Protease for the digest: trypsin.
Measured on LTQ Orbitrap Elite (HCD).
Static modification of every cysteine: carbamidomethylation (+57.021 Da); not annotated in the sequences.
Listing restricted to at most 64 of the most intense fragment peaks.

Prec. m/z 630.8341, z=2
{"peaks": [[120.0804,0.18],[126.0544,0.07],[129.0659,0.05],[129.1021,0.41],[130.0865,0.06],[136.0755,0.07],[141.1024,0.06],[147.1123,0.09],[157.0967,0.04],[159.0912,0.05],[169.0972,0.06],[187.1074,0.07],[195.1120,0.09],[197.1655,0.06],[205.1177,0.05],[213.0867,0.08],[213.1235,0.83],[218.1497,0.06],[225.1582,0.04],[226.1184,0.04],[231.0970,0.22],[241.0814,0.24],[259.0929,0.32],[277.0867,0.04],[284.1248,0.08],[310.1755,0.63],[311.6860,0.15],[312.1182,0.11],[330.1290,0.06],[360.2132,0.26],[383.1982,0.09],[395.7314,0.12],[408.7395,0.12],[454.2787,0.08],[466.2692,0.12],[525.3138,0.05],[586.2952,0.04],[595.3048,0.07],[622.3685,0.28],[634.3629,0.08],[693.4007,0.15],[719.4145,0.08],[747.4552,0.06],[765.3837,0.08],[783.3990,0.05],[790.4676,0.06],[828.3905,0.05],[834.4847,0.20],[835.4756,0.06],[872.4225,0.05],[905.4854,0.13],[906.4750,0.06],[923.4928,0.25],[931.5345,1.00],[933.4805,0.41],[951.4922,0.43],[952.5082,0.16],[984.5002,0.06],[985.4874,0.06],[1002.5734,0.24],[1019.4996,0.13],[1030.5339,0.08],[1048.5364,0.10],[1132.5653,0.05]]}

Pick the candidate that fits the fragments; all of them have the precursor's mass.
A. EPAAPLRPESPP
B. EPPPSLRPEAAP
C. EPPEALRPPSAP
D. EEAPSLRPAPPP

EEAPSLRPAPPP, option D. Matching b and y ions: 2 for A, 1 for B, 1 for C and 13 for D.

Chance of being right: 99%
What each peak is: int. AP-28 141.1024; int. AP 169.0972; y2-18 195.1120; y2 213.1235; a2 231.0970; b2-18 241.0814; b2 259.0929; y3 310.1755; b3-18 312.1182; b3 330.1290; b7-18(2+) 383.1982; y8-18(2+) 408.7395; int. PSLR 454.2787; y9(2+) 466.2692; int. PSLRPA 622.3685; y6 634.3629; y7 747.4552; b7-18 765.3837; b7 783.3990; y8 834.4847; a9 923.4928; y9 931.5345; b9-18 933.4805; b9 951.4922; y10 1002.5734; b10-18 1030.5339; b10 1048.5364